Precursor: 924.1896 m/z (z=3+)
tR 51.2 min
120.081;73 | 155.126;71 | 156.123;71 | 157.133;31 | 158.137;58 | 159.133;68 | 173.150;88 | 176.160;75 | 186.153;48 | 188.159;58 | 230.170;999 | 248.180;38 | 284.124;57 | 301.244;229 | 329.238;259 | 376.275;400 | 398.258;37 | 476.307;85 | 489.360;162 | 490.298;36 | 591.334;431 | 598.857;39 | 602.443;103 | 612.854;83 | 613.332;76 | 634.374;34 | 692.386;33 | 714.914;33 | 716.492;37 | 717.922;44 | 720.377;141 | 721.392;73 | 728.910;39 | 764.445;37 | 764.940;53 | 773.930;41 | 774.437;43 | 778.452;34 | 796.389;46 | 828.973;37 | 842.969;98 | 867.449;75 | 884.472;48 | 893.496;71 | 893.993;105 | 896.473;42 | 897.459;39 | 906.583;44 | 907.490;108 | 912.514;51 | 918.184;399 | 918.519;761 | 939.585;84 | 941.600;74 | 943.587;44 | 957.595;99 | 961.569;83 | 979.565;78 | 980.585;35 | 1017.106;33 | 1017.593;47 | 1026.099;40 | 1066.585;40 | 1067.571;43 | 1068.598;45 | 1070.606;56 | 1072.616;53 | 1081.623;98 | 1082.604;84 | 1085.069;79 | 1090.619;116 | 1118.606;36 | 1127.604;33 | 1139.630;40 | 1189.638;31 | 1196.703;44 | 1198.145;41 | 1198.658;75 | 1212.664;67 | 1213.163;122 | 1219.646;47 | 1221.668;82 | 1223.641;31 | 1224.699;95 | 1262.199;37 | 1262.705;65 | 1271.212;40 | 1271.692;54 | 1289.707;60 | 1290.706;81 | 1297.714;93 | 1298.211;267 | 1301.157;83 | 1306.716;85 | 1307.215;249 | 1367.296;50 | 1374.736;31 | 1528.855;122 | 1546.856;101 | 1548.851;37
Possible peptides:
1. (tmt)-VFDEFK(tmt)PLVEEPQNLIK(tmt) + a potassium ion in place of a proton (+37.956 Da) (site open), very likely
From protein: Albumin (ALB, P02768); Protein positions: 397-413; Taxon: Homo sapiens
Peaks accounted for: 376.275 [y1 +K(tmt)]; 489.360 [y2 +I]; 602.443 [y3 +L]; 716.492 [y4 +N]; 941.600 [y6 +PQ]; 1546.856 [y11]; 773.930 [y11++]; 1026.099 [y13++ +FK(tmt)]; 1090.619 [y14++ +E]; 1221.668 [y16++ +FD]; 329.238 [b1 +(tmt)-V]; 476.307 [b2 +F]; 591.334 [b3 +D]; 720.377 [b4 +E]; 867.449 [b5 +F]; 1224.699 [b6 +K(tmt)]; 612.854 [b6++]; 717.922 [b8++ +PL]; 1085.069 [b14++]; 1198.145 [b16++ +LI]; 1219.646 [y8-H2O]; 1528.855 [y11-H2O]; 1017.593 [y13-NH3++]; 1081.623 [y14-H2O++]; 1139.630 [y15-NH3++]; 1212.664 [y16-H2O++]; 1213.163 [y16-NH3++]; 1189.638 [b16-NH3++]; 301.244 [a1]; 692.386 [a4]; 1196.703 [a6]; 918.184 [p-H2O+++]; 918.519 [p-NH3+++]; 634.374 [int(EFK(tmt))]; 120.081 [imm F]; 230.170 [intact tag]; 774.437 [y11++ M+1]

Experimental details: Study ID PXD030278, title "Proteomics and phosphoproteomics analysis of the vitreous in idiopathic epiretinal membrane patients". Organism of origin: Homo sapiens. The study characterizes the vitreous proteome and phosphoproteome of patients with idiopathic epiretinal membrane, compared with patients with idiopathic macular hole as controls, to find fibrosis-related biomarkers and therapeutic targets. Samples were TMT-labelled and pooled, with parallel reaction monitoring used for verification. Sample details: material: vitreous humor. Enzyme used for proteolysis: trypsin. Fragmentation by HCD; spectra measured on Orbitrap Exploris 480.